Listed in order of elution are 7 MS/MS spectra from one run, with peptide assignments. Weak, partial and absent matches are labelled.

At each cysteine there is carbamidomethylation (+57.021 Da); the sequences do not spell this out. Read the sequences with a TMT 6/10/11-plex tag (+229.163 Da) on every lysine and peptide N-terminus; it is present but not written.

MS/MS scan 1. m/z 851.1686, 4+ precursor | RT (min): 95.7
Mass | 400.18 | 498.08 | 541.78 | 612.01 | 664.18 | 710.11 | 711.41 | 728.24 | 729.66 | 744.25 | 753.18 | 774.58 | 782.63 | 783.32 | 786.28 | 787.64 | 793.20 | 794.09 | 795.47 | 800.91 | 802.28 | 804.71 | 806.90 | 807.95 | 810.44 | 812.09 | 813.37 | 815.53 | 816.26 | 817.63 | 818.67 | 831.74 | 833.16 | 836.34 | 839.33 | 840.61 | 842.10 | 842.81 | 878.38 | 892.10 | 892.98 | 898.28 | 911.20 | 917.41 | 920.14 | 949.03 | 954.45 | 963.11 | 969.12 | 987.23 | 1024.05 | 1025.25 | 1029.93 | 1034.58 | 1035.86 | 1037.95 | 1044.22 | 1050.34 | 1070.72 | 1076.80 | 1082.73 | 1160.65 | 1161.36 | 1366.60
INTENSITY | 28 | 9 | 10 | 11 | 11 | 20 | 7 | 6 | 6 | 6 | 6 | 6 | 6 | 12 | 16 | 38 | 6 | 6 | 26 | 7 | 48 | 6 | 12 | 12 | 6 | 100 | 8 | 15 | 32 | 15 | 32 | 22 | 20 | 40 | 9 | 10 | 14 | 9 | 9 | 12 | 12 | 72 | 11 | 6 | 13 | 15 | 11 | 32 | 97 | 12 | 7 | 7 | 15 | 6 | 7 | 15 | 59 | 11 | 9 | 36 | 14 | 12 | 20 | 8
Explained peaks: b2-H3PO4 at 400.18 | b2 at 498.08 | b4 at 710.11 | b14-H3PO4 2+ at 831.74 | y22 3+ at 898.28 | y14-H2O 2+ or b22-H3PO4 3+ at 911.20 | y14 2+ at 920.14 | y24 3+ at 969.12 | b16 2+ at 1037.95 | b25-H3PO4 3+ at 1044.22 | b25 3+ at 1076.80 | y19 2+ at 1160.65 | b22-H3PO4 2+ at 1366.60
Best match: TS[+79.9663]PDSERPPASEPVWERPWSVEEIRR
Match confidence: 0.85

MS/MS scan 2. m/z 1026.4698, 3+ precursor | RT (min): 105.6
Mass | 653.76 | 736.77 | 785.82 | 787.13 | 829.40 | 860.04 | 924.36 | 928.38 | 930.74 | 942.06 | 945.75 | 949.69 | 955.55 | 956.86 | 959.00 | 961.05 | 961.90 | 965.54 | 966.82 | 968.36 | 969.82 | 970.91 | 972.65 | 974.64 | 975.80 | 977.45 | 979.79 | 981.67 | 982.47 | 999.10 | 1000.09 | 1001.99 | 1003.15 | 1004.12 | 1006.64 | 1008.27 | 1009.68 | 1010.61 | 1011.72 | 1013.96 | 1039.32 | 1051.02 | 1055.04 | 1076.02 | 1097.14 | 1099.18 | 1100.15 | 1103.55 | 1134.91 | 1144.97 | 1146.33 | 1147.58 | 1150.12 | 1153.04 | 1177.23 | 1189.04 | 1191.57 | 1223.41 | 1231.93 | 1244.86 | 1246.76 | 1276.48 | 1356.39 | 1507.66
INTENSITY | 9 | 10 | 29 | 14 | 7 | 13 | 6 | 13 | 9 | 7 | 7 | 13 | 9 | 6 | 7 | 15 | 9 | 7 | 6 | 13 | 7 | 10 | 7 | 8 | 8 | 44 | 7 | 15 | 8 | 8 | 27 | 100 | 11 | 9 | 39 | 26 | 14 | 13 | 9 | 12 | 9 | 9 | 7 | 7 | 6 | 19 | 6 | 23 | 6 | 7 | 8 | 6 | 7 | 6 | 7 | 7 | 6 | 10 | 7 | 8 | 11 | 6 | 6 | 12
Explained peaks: y12 2+ at 785.82 | y13 2+ at 829.40 | b16-H3PO4 2+ at 970.91 | y7 at 1039.32 | b17-H3PO4 2+ at 1051.02 | y18-H3PO4 2+ at 1097.14 | y18 2+ at 1146.33 | y9-H2O at 1191.57 | b11 at 1507.66
Best match: GNICLPYEEDSPS[+79.9663]PGLCDTSEAK
Match confidence: 0.85

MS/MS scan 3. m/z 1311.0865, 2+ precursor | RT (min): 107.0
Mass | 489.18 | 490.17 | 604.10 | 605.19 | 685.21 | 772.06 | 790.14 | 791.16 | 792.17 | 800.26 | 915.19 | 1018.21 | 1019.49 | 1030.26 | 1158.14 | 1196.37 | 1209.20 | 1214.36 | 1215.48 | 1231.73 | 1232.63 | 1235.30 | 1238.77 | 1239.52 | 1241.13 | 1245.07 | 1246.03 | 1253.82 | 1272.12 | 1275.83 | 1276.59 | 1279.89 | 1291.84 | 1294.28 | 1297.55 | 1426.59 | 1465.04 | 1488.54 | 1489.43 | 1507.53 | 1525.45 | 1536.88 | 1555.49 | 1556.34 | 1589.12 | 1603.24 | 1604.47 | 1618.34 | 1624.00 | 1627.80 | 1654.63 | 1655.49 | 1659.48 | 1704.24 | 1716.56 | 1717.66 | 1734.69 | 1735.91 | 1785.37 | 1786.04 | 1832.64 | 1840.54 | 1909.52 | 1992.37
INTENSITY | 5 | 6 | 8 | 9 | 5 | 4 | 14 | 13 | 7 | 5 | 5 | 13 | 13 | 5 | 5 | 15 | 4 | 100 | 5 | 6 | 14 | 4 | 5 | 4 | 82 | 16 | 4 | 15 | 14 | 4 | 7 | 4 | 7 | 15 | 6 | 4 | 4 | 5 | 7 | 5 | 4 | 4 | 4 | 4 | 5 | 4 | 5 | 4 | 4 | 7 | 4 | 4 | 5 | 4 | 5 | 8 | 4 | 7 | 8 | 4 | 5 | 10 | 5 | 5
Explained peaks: y4 at 489.18 | y5 at 604.10 | b4-H3PO4 at 685.21 | y7-H2O at 772.06 | y7 at 790.14 | y9 at 1018.21 | b8 at 1196.37 | a9 at 1297.55 | b10 at 1488.54 | b12 at 1716.56
Best match: VWTS[+79.9663]GQVEEYDLDADDINSR
Match confidence: 0.60
Runners-up: VWT[+79.9663]SGQVEEYDLDADDINSR (confidence 0.25)
The fragments leave the site open.

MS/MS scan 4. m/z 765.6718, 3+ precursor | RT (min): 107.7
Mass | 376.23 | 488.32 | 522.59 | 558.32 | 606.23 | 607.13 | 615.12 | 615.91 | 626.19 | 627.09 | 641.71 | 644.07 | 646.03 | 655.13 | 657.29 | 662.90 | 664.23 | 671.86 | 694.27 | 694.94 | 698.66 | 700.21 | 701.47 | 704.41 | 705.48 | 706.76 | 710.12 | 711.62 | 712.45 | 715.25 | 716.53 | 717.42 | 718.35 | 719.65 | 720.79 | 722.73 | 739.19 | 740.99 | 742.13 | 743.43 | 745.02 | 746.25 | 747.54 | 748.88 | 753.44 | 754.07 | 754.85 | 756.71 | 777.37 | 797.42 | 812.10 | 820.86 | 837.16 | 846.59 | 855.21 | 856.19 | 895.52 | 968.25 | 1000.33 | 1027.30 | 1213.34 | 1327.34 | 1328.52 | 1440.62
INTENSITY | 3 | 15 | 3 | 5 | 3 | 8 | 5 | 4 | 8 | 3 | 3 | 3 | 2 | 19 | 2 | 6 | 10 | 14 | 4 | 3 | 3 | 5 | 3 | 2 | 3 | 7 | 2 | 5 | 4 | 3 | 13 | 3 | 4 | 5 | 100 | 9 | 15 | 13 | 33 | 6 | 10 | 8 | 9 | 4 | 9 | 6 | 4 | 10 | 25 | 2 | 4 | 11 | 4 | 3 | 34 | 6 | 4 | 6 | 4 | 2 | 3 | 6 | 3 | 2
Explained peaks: y4 at 488.32 | b9-H3PO4 2+ at 558.32 | b9 2+ at 607.13 | b10-H3PO4 2+ at 615.12 | y5 at 655.13 | b10 2+ at 664.23 | b11-H3PO4 2+ at 671.86 | b11 2+ at 720.79 | y13-H2O 2+ or y13-NH3 2+ at 740.99 | y6 at 742.13 | b12 2+ at 777.37 | b5 at 797.42 | b13 2+ at 820.86 | y7 at 855.21 | y7 iso1 at 856.19 | b7 at 1027.30 | b9 at 1213.34 | b10 at 1327.34 | b10 iso1 at 1328.52 | b11 at 1440.62
Best match: LLSS[+79.9663]SDDDANILSS[+79.9663]PTDR
Match confidence: 0.30
Runners-up: LLS[+79.9663]SSDDDANILSS[+79.9663]PTDR (confidence 0.30); LLSSS[+79.9663]DDDANILSS[+79.9663]PTDR (confidence 0.30)
The fragments leave the site open.

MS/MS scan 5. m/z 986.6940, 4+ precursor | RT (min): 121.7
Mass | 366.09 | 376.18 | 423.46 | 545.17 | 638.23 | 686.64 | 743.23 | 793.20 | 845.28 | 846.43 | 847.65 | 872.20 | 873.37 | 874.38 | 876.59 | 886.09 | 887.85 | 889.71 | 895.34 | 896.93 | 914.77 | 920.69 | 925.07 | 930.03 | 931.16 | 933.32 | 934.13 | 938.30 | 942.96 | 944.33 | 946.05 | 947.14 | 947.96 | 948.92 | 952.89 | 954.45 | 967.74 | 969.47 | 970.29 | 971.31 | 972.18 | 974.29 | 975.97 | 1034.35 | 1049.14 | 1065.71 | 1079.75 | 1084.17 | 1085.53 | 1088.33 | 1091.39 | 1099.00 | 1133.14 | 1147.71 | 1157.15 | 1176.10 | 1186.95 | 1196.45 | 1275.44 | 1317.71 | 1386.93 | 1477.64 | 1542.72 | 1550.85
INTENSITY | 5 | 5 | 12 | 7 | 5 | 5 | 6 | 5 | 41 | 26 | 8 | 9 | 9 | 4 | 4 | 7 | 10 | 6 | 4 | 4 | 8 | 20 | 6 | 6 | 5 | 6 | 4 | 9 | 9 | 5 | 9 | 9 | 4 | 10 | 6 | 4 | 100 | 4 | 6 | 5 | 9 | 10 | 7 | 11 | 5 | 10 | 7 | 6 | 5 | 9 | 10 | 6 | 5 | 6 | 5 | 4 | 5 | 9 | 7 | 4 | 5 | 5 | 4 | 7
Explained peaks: y1 at 376.18 | y5 2+ at 423.46 | b3 at 545.17 | y5 at 845.28 | y5 iso1 at 846.43 | b6 at 872.20 | y14 2+ at 954.45 | y6 at 974.29 | b17-H3PO4 2+ at 1034.35 | b8 at 1088.33
Best match: DTVNNVDTS[+79.9663]SSDFTMLQEM[+15.9949]EEASLEPENEK
Match confidence: 0.25
Runners-up: DTVNNVDTSS[+79.9663]SDFTMLQEM[+15.9949]EEASLEPENEK (confidence 0.20); DTVNNVDTSSS[+79.9663]DFTMLQEM[+15.9949]EEASLEPENEK (confidence 0.20); DTVNNVDTSS[+79.9663]SDFTM[+15.9949]LQEMEEASLEPENEK (confidence 0.10)
The fragments leave the site open.

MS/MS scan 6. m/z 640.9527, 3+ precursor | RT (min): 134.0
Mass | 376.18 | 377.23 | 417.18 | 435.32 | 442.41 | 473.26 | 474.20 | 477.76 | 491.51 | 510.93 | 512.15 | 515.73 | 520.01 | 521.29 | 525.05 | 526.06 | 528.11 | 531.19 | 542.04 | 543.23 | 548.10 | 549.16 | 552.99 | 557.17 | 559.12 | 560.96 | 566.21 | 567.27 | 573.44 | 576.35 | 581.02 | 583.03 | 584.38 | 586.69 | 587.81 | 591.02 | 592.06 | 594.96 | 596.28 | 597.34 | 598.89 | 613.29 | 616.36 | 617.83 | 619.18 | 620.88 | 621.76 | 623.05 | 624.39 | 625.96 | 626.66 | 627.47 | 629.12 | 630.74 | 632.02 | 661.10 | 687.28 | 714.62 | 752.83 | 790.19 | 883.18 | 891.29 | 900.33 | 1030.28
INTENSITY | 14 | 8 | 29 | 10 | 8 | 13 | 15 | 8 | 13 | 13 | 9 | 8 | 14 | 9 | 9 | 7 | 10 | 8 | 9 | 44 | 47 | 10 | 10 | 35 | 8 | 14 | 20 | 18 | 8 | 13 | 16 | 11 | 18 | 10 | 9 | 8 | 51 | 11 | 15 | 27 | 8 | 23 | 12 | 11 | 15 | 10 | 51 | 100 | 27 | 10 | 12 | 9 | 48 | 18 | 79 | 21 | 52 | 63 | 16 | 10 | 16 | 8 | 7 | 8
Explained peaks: y3 at 417.18 | b6 2+ at 515.73 | b2 at 528.11 | y4 at 548.10 | y4 iso1 at 549.16 | b7-H2O 2+ at 557.17 | b7 2+ at 566.21 | y9 2+ at 584.38 | b8-H2O 2+ at 621.76 | b8 2+ at 630.74 | y5 at 661.10 | b9 2+ at 687.28 | b10 2+ at 752.83 | y6 at 790.19 | b5 at 883.18 | y7 at 891.29 | b6 at 1030.28
Best match: MS[+79.9663]PEEFTEIMNQR
Match confidence: 0.90

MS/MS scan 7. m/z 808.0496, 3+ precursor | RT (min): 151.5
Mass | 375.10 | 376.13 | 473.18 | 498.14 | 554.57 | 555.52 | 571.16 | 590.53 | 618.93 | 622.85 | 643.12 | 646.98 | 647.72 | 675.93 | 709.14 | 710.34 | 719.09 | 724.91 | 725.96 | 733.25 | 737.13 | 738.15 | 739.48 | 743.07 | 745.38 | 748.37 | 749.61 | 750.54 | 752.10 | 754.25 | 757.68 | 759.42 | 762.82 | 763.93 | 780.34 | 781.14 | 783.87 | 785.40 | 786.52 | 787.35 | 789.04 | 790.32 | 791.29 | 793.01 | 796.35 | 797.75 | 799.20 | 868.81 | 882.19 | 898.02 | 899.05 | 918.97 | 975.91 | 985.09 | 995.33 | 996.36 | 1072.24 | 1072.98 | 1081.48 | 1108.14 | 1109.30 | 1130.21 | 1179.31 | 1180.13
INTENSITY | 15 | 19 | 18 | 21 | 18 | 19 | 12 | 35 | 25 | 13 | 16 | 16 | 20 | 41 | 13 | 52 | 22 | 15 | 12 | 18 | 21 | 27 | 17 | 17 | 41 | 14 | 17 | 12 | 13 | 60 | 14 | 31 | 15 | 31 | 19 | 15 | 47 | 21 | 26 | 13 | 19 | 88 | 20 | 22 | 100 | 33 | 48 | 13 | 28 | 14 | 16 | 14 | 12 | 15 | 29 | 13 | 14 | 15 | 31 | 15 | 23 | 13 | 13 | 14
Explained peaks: y3 at 375.10 | y5 at 571.16 | b10 2+ at 618.93 | b12 2+ at 675.93 | b13-H2O 2+ at 710.34 | y6 at 738.15 | b14 2+ at 762.82 | b6 at 882.19 | y19-H3PO4 2+ or b18-H3PO4 2+ at 975.91 | y8 at 985.09 | b7 at 995.33 | b7 iso1 at 996.36 | y9 at 1072.24 | b9-H3PO4 or b19 2+ at 1081.48 | b9 at 1179.31
Best match: SGS[+79.9663]IVELLAGGGSSCS[+79.9663]PVLSR
Match confidence: 0.50
Runners-up: S[+79.9663]GSIVELLAGGGSSCS[+79.9663]PVLSR (confidence 0.30)
The fragments leave the site open.

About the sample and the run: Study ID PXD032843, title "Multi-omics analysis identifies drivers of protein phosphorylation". Sample origin: Mus musculus. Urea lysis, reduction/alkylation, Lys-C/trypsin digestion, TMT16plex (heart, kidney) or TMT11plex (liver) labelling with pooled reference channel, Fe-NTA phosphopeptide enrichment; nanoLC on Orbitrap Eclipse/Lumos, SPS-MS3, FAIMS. Sample conditions: strain: Collaborative Cross strains (mixed in multiplex); material: liver; treatment: fasted 6 hours; extract: Fe-NTA phosphopeptide enrichment; multiplexed samples: male and female mice of 58 Collaborative Cross strains plus pooled reference. The protease used was trypsin. The spectra were recorded with CID fragmentation. MS2 resolution: low (0.5 m/z tolerance).